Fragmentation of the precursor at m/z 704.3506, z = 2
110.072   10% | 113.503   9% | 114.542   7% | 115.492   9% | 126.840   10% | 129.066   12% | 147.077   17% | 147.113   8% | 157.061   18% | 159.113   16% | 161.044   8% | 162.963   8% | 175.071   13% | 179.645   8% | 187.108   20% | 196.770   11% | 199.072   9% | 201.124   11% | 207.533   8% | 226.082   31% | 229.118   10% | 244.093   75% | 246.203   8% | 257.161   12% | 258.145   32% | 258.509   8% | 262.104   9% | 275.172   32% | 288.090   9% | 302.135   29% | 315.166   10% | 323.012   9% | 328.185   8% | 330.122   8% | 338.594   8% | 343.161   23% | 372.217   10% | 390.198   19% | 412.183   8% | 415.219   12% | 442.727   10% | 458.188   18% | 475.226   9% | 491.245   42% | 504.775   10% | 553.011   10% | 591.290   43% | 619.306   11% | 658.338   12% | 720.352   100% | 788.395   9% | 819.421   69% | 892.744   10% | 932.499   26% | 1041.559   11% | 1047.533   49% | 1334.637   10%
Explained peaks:
y1 147.113
y2 275.172
y3 390.198
y4 491.245
y5 619.306
y6 720.352
y7 819.421
y8 932.499
y9 1047.533
b2 175.071
b3 262.104
y2-H2O 257.161
y2-NH3 258.145
b2-H2O 157.061
b3-H2O 244.093
b4-H2O 343.161
b5-H2O 458.188
a2 147.077
int SV-CO 159.113
int SV 187.108
int VT 201.124
int DL 229.118
int SVD 302.135
int VDL 328.185
int SVDL 415.219
Assignment: SSSVDLVTQTDQK
Estimated probability: 99%
Next best: nothing close
Modified residues: none
Chemical formula: C57H98N16O25
Monoisotopic mass: 1406.6889 Da
Share of listed intensity explained: 66%
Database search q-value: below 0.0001
Neutral mass: 1406.687 Da
Order taken from the database: none

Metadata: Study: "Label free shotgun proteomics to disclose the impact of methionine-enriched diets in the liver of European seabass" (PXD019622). The biological material was derived from Dicentrarchus labrax. Proteins were digested with trypsin. Which instrument? Q Exactive.